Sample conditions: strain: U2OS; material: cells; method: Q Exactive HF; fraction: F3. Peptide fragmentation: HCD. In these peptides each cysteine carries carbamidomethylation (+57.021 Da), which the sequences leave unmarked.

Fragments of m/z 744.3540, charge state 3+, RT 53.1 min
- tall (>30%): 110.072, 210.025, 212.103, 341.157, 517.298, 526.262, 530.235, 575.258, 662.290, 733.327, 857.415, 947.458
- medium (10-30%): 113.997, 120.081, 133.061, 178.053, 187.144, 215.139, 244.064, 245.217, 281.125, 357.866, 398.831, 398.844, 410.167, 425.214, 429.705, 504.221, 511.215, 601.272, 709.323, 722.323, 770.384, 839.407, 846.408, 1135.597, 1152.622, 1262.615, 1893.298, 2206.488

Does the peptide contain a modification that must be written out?
No, nothing to report.

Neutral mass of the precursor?
2230.040 Da, found by subtracting 1.00728 from the m/z and multiplying the difference by 3.

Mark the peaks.
133.06  y1 +N
341.16  y3 +HA
504.22  y4 +Y
575.26  y5 +A
662.29  y6 +S
733.33  y7 +A
846.41  y8 +L
947.46  y9 +T
425.21  b4
526.26  b5 +T
770.38  b7 +PF
857.42  b8 +S
530.24  y10-NH3++
722.32  y14-H2O++
839.41  b8-H2O
187.14  internal TL-CO
212.10  internal PN
215.14  internal TL
110.07  imm H
120.08  imm F

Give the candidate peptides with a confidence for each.
SSLHTPFSPNSETLASAYHAN
Confidence: 99%

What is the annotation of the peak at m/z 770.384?
Ion b7 is the peak at m/z 770.384: the first 7 residues (SSLHTPF), charge 1+.

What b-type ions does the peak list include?
b4, b5, b7 and b8.